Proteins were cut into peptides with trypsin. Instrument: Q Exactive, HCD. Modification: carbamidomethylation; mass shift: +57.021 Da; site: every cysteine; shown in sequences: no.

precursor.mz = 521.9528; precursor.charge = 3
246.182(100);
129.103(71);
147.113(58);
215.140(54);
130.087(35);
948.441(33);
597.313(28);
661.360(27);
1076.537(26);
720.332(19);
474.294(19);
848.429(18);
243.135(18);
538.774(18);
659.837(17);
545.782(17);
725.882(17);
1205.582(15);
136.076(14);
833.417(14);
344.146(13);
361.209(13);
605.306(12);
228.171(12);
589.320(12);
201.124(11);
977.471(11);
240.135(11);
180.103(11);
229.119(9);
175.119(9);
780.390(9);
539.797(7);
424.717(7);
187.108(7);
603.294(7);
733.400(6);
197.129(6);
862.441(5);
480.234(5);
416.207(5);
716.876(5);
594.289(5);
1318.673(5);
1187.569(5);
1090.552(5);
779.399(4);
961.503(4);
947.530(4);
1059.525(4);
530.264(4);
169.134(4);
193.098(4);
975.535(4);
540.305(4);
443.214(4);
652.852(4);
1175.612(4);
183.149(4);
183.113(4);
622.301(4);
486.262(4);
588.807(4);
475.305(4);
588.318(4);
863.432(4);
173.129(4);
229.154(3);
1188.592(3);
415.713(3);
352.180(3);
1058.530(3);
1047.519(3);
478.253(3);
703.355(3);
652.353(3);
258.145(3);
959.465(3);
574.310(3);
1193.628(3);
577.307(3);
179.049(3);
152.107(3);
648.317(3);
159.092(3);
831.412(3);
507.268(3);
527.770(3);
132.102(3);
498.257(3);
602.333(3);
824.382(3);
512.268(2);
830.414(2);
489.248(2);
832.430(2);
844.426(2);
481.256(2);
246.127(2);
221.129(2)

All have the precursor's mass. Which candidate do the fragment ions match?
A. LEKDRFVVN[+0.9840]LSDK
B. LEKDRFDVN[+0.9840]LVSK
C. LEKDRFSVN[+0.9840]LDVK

Option C.

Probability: 99%
Annotation: y1-H2O (129.10), y1-NH3 (130.09), y1 (147.11), internal SV (187.11), internal N[+0.9840]L-CO (201.12), a2 (215.14), y2-H2O (228.17), internal N[+0.9840]L (229.12), y2-NH3 (229.15), internal EK-H2O (240.14), b2 (243.14), y2 (246.18), internal EK (258.15), internal N[+0.9840]LD (344.15), y3 (361.21), internal VN[+0.9840]LD (443.21), y4 (474.29), b4 (486.26), y9^2 (539.80), b9^2 (545.78), y5 (589.32), y10^2 (597.31), y11-H2O^2 (652.35), y11-NH3^2 (652.85), b11^2 (659.84), y11^2 (661.36), y12-H2O^2 (716.88), y12^2 (725.88), a8 (947.53), b8 (975.54), b9 (1090.55), y10-H2O (1175.61), y10 (1193.63), b11 (1318.67)